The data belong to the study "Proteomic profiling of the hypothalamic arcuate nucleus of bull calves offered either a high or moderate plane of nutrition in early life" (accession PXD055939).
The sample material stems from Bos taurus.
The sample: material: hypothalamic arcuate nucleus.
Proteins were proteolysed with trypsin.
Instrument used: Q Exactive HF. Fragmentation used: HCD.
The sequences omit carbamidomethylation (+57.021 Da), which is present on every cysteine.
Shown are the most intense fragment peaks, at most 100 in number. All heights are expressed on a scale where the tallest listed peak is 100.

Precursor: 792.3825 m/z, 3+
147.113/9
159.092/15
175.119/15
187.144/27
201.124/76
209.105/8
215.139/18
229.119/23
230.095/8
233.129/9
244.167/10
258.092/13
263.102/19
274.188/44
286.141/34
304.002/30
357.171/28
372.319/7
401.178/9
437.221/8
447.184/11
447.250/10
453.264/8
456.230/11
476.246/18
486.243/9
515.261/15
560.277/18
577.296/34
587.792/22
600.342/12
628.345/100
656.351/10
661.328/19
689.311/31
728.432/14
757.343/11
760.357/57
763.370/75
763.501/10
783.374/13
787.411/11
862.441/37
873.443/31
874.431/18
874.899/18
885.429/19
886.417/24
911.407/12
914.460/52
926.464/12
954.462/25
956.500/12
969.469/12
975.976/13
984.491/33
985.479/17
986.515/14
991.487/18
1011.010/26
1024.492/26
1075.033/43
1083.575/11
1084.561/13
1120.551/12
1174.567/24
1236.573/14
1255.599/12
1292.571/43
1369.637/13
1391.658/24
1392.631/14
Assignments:
- 175.119: y1
- 274.188: y2
- 476.246: y4
- 577.296: y5
- 763.370: y6
- 862.441: y7
- 991.487: y8
- 1292.571: y11
- 1391.658: y12
- 515.261: b5
- 628.345: b6
- 885.429: b8
- 984.491: b9
- 1083.575: b10
- 1255.599: b12
- 757.343: b14^2
- 560.277: y5-NH3
- 956.500: a9
- 456.230: int(PCVV)
- 159.092: W immonium
Candidate: GRTEAIPCVVGDEEVWTSDVR (confidence 0.99)
Modifications: only the fixed ones | Calculated mass: 2374.1223 Da | Explained intensity: 36% | Bonds covered: 13 of 20 | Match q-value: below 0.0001 | Protein's organism: Bos taurus | Precursor neutral mass: 2374.126 Da | Residues the ladder does not order: G1-A5, P7-C8, G11-D12, S18-D19